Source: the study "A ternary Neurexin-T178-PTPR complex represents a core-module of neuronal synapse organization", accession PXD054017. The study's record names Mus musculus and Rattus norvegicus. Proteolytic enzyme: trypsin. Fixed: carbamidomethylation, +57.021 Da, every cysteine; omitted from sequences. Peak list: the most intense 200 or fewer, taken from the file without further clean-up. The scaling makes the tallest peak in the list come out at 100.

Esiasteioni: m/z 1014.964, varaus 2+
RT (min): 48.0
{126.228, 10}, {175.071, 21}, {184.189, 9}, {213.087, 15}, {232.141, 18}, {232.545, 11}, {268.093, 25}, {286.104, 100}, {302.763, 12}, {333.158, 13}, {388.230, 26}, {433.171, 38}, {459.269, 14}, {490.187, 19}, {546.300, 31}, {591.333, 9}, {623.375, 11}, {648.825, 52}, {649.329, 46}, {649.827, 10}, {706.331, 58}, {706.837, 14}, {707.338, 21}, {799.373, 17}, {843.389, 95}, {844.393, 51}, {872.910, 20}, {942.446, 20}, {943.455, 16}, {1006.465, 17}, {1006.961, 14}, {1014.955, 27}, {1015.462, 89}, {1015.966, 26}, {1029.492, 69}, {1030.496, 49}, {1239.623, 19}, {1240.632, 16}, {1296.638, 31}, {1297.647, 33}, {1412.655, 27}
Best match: (+27.99)-EQFGQDGPISVHCSAGVGR - probable
Calculated monoisotopic mass: 2027.9119 Da | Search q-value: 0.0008 | Observed mass: 2027.913 Da
Annotation: y2 = 232.141, b2-H2O = 268.093, b2 = 286.104, internal-QFG = 333.158, y4 = 388.230, b3 = 433.171, y5 = 459.269, b4 = 490.187, y6 = 546.300, y13++ = 648.825, y13++ 13C = 649.329, y13++ 13C2 = 649.827, y7 = 706.331, y7 13C = 707.338, y8 = 843.389, y8 13C = 844.393, y9 = 942.446, y9 13C = 943.455, y10 = 1029.492, y10 13C = 1030.496, y12 = 1239.623, y12 13C = 1240.632, y13 = 1296.638, y13 13C = 1297.647